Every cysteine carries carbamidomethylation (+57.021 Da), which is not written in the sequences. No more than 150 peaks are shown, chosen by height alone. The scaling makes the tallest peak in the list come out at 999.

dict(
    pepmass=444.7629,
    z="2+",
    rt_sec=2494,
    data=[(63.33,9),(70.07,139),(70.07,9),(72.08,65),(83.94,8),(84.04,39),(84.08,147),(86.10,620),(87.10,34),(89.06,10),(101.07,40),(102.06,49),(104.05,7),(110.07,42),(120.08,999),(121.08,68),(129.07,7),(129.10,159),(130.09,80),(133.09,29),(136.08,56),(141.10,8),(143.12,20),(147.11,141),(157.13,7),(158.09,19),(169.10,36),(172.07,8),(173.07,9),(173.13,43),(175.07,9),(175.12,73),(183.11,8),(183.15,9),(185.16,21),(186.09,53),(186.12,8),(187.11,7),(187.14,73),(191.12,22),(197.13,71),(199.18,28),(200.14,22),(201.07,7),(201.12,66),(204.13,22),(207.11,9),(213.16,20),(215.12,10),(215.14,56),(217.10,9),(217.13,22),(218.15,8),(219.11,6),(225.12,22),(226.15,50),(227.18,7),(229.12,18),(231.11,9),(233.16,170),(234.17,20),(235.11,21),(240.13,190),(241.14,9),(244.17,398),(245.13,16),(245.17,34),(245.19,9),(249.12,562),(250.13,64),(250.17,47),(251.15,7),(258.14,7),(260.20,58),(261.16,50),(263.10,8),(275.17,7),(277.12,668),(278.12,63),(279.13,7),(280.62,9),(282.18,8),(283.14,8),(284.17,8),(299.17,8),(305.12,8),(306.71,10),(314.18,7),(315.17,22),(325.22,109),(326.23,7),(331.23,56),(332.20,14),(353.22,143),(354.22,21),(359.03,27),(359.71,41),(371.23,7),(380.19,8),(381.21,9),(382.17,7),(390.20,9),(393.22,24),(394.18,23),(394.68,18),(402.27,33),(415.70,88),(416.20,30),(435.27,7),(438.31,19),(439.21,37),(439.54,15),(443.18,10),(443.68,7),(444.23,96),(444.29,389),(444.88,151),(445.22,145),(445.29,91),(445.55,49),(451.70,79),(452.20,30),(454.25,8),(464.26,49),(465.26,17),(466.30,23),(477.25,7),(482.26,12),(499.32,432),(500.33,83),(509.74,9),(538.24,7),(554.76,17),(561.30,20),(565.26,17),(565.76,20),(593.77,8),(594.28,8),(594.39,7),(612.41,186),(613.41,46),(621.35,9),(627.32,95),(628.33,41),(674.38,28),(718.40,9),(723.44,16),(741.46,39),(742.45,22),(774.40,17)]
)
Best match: FEIPAAIK [99%]
Modified residues: none; Precursor mass error: -0.5 ppm; Explained intensity: 57%; Bond coverage: 7 of 7; Precursor neutral mass: 887.511 Da
Labelled peaks: 70.07 = P immonium | 84.04 = E-H2O immonium | 84.08 = K-NH3 immonium | 86.10 = L/I immonium | 87.10 = L/I immonium 13C | 102.06 = E immonium | 120.08 = F immonium | 121.08 = F immonium 13C | 129.10 = y1-H2O | 130.09 = y1-NH3 | 141.10 = int(PA-CO) | 147.11 = y1 | 169.10 = int(PA) | 240.13 = int(PAA) | 241.14 = int(PAA) 13C | 249.12 = a2 | 250.13 = a2 13C | 250.17 = y5++ | 260.20 = y2 | 277.12 = b2 | 278.12 = b2 13C | 282.18 = int(IPA) | 306.71 = y6++ | 331.23 = y3 | 353.22 = int(IPAA) | 354.22 = int(IPAA) 13C | 371.23 = y7++ | 390.20 = b3 | 402.27 = y4 | 499.32 = y5 | 500.33 = y5 13C | 612.41 = y6 | 613.41 = y6 13C | 723.44 = y7-H2O

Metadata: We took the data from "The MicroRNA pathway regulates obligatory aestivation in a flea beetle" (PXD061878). Biological source: Psylliodes chrysocephalus. Recorded for this sample: material: whole body, adult females (pool of 4). Digestion enzyme: trypsin. The instrument in this experiment was Q Exactive; ions were fragmented by HCD.